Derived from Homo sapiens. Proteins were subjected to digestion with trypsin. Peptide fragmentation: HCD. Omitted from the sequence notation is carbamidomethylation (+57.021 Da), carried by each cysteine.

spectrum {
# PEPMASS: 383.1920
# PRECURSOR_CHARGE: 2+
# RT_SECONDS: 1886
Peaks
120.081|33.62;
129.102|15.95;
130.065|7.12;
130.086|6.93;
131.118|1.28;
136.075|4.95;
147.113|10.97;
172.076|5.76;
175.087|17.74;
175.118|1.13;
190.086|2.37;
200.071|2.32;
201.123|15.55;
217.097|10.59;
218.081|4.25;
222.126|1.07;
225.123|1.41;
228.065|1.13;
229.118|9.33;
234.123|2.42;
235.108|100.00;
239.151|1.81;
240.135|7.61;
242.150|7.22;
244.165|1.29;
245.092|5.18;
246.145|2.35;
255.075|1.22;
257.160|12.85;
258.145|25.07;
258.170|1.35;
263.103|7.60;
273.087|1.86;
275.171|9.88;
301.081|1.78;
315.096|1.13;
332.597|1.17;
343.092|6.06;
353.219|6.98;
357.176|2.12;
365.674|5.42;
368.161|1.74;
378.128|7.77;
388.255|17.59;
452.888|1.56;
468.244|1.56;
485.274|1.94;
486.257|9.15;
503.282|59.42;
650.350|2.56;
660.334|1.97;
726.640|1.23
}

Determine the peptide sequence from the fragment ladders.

From precursor m/z 383.1920 and charge 2+, the neutral mass comes to 764.369 Da.

y ladder, starting at 19.018 for water plus a proton, read from the C-terminus:
y1 147.113: +128.095 = K
y2 275.171: +128.058 = Q
y3 388.255: +113.084 = L/I
y4 503.282: +115.027 = D
y5 650.350: +147.068 = F
From the last y ion to the whole peptide (MH+): 115.03 = perhaps D

b ladder from the N-terminus, baseline proton = 1.007:
b2 263.103: +262.096 = a gap consistent with D + F, or M + M
b3 378.128: +115.025 = D
Gap from the last b ion to MH+ - H2O: 369.24 = a gap (residues unknown)

That gives [gap 115.03]FDLQK; these steps do not settle the rest. Leu and Ile weigh the same, so both are written L.

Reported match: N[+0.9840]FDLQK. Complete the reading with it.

115.03: N[+0.9840], 115.027 by calculation
The peptide's calculated mass is 764.370 Da.

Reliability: almost certain
Identified fragments:
120.081	F immonium
129.102	y1-H2O
130.086	y1-NH3
147.113	y1
201.123	int(DL-CO)
229.118	int(DL)
235.108	a2
242.150	int(LQ)
245.092	b2-H2O
257.160	y2-H2O
258.145	y2-NH3
263.103	b2
275.171	y2
357.176	int(DLQ)
378.128	b3
388.255	y3
485.274	y4-H2O
486.257	y4-NH3
503.282	y4
650.350	y5